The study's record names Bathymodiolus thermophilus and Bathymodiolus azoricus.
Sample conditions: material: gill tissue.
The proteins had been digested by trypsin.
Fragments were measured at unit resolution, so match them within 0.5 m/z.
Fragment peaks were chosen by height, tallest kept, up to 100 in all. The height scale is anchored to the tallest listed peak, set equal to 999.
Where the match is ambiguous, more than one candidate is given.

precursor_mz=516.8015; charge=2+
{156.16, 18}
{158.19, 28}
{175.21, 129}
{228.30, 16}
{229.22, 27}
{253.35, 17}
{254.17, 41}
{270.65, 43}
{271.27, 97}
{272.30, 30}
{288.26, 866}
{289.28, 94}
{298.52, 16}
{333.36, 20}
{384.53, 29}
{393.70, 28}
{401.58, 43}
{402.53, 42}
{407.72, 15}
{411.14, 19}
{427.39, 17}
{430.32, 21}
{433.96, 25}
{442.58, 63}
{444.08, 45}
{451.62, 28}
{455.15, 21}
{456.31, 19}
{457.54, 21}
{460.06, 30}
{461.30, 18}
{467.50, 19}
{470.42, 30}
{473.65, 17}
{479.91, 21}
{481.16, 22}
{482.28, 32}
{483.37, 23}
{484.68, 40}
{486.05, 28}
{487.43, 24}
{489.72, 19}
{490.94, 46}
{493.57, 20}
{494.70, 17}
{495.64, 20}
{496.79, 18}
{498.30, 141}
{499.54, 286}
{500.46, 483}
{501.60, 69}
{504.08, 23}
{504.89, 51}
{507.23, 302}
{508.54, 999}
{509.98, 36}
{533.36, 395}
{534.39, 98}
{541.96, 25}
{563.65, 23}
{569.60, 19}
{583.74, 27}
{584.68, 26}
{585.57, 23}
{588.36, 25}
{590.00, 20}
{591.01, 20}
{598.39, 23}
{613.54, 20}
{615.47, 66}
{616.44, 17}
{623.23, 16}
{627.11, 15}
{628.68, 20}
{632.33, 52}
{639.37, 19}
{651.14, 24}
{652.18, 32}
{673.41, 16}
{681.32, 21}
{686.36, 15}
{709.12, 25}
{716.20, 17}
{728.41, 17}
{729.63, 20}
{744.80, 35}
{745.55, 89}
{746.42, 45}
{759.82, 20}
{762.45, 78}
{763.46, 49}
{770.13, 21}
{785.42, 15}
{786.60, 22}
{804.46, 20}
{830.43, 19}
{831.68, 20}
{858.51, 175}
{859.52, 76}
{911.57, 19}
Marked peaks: y1-NH3 (158.19), y1 (175.21), b2-NH3 (254.17), b2 (271.27), y2 (288.26), y4 (500.46), y4 M+1 (501.60), b4 (533.36), b4 M+1 (534.39), y5-NH3 (598.39), b5 (632.33), b6 or y6-NH3 (745.55), y6 (762.45), y6 M+1 (763.46), b7 (858.51), b7 M+1 (859.52)
Candidates, best first: {"NRFDVILR": "99%"}
Modifications: none
Elemental formula: C46H77N15O12
Precursor mass error: +0.8 ppm
Share of listed intensity explained: 42%
Stretches of unproven order: N1-R2, F3-D4